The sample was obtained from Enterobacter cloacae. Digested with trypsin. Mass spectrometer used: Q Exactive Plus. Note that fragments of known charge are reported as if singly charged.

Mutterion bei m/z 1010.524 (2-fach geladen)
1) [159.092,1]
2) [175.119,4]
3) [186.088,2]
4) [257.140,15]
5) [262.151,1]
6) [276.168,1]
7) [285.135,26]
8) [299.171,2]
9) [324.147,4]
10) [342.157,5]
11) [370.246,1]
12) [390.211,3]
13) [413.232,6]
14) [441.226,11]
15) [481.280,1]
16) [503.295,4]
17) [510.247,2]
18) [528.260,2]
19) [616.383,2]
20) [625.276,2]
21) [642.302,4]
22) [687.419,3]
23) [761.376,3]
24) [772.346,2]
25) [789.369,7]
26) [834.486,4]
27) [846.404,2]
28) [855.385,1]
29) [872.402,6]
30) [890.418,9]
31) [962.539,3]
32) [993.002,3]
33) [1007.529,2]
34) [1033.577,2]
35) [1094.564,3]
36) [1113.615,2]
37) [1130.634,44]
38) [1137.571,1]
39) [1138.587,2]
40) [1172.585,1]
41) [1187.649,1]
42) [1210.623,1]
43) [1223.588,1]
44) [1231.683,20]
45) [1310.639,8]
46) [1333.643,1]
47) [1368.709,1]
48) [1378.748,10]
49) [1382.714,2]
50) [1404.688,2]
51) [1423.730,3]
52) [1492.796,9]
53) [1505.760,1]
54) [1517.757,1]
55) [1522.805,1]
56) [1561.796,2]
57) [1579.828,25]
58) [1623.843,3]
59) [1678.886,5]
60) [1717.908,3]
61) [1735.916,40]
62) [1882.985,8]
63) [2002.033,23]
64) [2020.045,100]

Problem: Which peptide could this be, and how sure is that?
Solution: HFGVSNFTPAQFALLQSR
Certainty: very high

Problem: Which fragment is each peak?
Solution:
2020.045 precursor
1130.634 y10
1735.916 y16
285.135 b2
1579.828 y14
1231.683 y11
257.140 a2
441.226 b4
1378.748 y12
1492.796 y13
890.418 b8
1882.985 y17
789.369 b7
872.402 b8-H2O
413.232 a4
342.157 b3
1678.886 y15
324.147 b3-H2O
175.119 y1
642.302 b6
503.295 y4
834.486 y7
1717.908 y16-H2O
390.211 y3
687.419 y6
761.376 a7
962.539 y8
528.260 b5
616.383 y5
510.247 b5-H2O
625.276 b6-NH3
1033.577 y9
772.346 b7-NH3
1113.615 y10-NH3
262.151 y2
1333.643 b12
1517.757 b14